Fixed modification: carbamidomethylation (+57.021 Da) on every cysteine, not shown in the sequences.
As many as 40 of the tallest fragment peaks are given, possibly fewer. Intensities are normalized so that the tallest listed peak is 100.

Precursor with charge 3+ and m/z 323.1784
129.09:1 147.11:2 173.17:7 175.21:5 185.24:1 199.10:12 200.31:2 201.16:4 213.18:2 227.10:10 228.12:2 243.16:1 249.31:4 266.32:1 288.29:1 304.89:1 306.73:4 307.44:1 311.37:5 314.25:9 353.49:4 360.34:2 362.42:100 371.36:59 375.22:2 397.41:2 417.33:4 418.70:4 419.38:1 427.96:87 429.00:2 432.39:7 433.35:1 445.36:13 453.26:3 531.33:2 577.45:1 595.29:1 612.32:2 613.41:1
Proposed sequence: LLEDHNVK - confident, 99%
Modifications: none | Calculated monoisotopic mass: 966.5134 Da | Precursor mass error: -0.1 ppm | Share of listed intensity explained: 50% | Backbone bonds with an ion: 6 of 7 | Residues the ladder does not order: N6-V7
Assignments: 147.11 -> y_1; 360.34 -> y_3; 249.31 -> y_4²⁺; 612.32 -> y_5; 306.73 -> y_5²⁺; 371.36 -> y_6²⁺; 427.96 -> y_7²⁺; 227.10 -> b_2; 453.26 -> b_4-H2O; 199.10 -> a_2 or y_5-H2O³⁺; 613.41 -> y_5 iso1

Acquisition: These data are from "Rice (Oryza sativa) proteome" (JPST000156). The specimen is from Oryza sativa. The enzyme used for digestion was trypsin. What were the spectra measured on? LTQ Orbitrap. Fragments were measured at unit resolution, so match them within 0.5 m/z.